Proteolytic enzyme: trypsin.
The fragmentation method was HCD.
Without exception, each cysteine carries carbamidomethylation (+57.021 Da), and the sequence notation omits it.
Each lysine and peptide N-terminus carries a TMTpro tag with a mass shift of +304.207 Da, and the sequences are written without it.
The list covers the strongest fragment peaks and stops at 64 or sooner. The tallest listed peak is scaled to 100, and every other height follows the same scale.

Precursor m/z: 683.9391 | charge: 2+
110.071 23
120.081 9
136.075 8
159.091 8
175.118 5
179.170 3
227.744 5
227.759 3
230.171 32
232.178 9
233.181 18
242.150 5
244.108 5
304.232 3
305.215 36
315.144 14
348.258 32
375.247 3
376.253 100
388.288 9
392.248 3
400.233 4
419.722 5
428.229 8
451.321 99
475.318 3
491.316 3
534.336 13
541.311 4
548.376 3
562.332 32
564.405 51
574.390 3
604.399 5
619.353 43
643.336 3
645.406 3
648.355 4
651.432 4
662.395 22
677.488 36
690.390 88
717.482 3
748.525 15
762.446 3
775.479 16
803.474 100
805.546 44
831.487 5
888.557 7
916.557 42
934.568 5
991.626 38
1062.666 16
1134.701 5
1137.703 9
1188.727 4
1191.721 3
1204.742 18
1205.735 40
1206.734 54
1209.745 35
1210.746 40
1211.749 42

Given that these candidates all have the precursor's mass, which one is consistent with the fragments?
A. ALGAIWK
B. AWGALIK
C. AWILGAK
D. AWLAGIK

B

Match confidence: 99%
Peak identities:
imm(W): 159.091
internal GAL: 242.150
internal WG: 244.108
whole tag: 305.215
internal WGA: 315.144
a1: 348.258
b1: 376.253
internal WGAL: 428.229
y1: 451.321
a2: 534.336
b2: 562.332
y2: 564.405
b3: 619.353
a4: 662.395
y3: 677.488
b4: 690.390
y4: 748.525
a5: 775.479
b5: 803.474
y5: 805.546
a6: 888.557
b6: 916.557
y6: 991.626